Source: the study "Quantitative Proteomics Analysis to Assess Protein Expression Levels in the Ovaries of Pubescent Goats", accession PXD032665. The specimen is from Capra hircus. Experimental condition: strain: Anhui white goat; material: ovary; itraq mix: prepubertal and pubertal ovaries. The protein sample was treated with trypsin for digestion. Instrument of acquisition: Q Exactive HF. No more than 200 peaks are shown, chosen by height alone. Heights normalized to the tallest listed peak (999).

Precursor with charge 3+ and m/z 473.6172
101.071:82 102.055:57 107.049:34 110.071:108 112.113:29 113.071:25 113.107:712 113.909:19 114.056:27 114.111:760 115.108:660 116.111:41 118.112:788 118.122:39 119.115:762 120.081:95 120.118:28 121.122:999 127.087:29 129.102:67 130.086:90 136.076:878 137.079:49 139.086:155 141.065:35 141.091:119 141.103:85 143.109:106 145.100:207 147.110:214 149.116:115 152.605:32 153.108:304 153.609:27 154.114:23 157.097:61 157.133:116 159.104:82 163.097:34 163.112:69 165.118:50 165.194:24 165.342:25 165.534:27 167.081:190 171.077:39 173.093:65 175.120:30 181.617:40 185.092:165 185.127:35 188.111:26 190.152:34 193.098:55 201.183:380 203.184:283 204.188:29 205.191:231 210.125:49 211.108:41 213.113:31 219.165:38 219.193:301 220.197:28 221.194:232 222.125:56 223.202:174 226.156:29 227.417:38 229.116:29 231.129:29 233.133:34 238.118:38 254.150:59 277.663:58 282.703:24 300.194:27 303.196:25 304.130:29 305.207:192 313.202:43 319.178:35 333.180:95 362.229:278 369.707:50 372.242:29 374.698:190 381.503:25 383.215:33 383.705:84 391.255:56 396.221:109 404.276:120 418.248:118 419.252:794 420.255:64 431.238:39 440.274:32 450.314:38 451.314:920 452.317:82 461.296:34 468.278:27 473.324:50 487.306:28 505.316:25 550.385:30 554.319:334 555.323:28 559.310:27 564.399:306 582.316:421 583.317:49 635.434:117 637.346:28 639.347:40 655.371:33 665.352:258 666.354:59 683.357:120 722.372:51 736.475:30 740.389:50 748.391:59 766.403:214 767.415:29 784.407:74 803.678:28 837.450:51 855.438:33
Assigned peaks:
mz,ion
451.314,y_1
564.399,y_2
282.703,y_2^2
635.434,y_3
736.475,y_4
362.229,b_1
419.252,b_2
582.316,b_3
683.357,b_4
784.407,b_5
855.438,b_6
665.352,b_4-H2O
766.403,b_5-H2O
837.450,b_6-H2O
391.255,a_2
554.319,a_3
157.133,AL-CO internal
185.127,AL internal
136.076,Y immonium
113.107,reporter ion
114.111,reporter ion
115.108,reporter ion
116.111,reporter ion
118.112,reporter ion
118.122,reporter ion
119.115,reporter ion
120.118,reporter ion
121.122,reporter ion
137.079,Y immonium+i
420.255,b_2+i
452.317,y_1+i
555.323,a_3+i
583.317,b_3+i
666.354,b_4-H2O+i
Peptide call: [+304.2054]-GGYTTALK[+304.2054] - 0.99
Chemical formula: C50[13C]14H107N15[15N]2O18
Calculated monoisotopic mass: 1417.8390 Da
Error: -6.5 ppm